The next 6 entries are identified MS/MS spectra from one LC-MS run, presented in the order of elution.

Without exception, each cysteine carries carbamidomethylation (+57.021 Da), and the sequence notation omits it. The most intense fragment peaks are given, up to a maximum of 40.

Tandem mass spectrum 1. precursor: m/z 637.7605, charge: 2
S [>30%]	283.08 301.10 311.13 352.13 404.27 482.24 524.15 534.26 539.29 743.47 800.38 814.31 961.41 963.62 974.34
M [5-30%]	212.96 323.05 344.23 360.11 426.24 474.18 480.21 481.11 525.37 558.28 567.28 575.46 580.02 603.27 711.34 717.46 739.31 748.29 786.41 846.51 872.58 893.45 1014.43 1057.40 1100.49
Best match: HYCYSCWAK (99%)
Modifications: only the fixed ones
Cleavages seen: 5 of 8
Observed mass: 1273.506 Da
Ion assignments: 404.27 is y3; 814.31 is y6; 974.34 is y7; 301.10 is b2; 711.34 is b5; 1057.40 is b7; 283.08 is b2-H2O

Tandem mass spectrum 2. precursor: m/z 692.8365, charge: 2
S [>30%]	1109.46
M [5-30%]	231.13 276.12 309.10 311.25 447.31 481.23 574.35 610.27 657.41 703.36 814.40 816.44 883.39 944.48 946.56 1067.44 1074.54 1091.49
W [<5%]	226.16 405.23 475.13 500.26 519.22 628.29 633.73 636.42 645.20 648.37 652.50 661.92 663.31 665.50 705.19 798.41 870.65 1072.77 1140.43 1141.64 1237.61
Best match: FKPECLYEGNK (99%)
Modifications: only the fixed ones
Cleavages seen: 6 of 10
Observed mass: 1383.658 Da
Ion assignments: 447.31 is y4; 610.27 is y5; 883.39 is y7; 1109.46 is y9; 1237.61 is y10; 276.12 is b2; 1067.44 is b8; 1091.49 is y9-H2O; 645.20 is b5-NH3

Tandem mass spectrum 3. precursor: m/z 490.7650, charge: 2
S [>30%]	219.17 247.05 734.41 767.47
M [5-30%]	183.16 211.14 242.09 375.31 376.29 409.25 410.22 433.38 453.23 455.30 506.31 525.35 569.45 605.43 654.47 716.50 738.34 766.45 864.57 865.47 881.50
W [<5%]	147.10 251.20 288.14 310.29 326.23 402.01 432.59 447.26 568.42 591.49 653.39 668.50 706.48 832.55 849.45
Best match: VFEVMVEK (99%)
Modifications: none
Cleavages seen: 6 of 7
Observed mass: 979.515 Da
Ion assignments: 147.10 is y1; 375.31 is y3; 506.31 is y4; 605.43 is y5; 734.41 is y6; 881.50 is y7; 247.05 is b2; 376.29 is b3; 716.50 is y6-H2O; 219.17 is a2; 447.26 is a4

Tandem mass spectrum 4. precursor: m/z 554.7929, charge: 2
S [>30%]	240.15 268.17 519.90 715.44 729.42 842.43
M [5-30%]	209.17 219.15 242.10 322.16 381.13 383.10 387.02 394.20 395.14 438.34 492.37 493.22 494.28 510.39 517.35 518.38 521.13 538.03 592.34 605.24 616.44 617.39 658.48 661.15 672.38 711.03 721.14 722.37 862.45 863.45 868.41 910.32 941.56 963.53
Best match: DMFVVEQIK (90%)
Modifications: none
Cleavages seen: 4 of 8
Observed mass: 1107.571 Da
Ion assignments: 517.35 is y4; 616.44 is y5; 715.44 is y6; 862.45 is y7; 394.20 is b3; 493.22 is b4; 592.34 is b5; 219.15 is a2

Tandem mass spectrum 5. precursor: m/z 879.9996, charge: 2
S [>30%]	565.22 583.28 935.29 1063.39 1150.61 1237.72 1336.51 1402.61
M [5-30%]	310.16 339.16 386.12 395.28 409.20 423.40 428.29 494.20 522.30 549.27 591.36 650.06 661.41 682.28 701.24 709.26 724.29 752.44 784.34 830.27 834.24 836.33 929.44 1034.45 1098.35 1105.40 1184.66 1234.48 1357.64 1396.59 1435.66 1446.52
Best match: LPLVVSSPFNNYPALK (90%)
Modifications: none
Cleavages seen: 6 of 15
Observed mass: 1757.985 Da
Ion assignments: 428.29 is y4; 1063.39 is y9; 1150.61 is y10; 1237.72 is y11; 1336.51 is y12; 1435.66 is y13; 423.40 is b4; 522.30 is b5; 395.28 is a4; 591.36 is y5 or b6-H2O

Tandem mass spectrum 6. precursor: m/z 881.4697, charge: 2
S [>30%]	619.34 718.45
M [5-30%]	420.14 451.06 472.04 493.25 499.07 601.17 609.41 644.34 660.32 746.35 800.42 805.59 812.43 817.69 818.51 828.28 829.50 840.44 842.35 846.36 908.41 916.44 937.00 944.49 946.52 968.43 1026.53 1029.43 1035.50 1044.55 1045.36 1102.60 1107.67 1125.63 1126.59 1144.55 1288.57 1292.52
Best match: TLDSGWWVVVPFIDK (90%)
Modifications: none
Cleavages seen: 5 of 14
Observed mass: 1760.925 Da
Ion assignments: 619.34 is y5; 718.45 is y6; 916.44 is y8; 1102.60 is y9; 1288.57 is y10; 660.32 is b6; 846.36 is b7; 1044.55 is b9; 800.42 is y7-NH3; 828.28 is b7-H2O; 1026.53 is b9-H2O; 1125.63 is b10-H2O; 1045.36 is b9+i

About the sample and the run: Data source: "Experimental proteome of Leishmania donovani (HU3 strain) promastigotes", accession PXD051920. This sample is of Leishmania donovani origin. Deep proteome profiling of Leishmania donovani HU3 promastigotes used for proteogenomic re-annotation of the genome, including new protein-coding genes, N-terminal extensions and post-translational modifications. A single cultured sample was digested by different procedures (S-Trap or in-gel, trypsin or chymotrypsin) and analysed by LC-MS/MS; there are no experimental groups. Mid-log promastigotes lysed in SDS/urea buffer; S-Trap trypsin digestion or short-run SDS-PAGE in-gel digestion with trypsin or chymotrypsin; C18 desalting; nanoLC (180 min gradient, C18) on LTQ-Orbitrap Velos Pro, top-20 DDA with dynamic exclusion. The sample: strain: HU3; material: promastigote cells; time: mid-logarithmic growth phase; medium: RPMI with 10% fetal bovine serum and hemin. Enzyme used for proteolysis: trypsin. For these measurements the instrument was LTQ Orbitrap Velos. The fragment scans are low resolution (about ±0.5 m/z).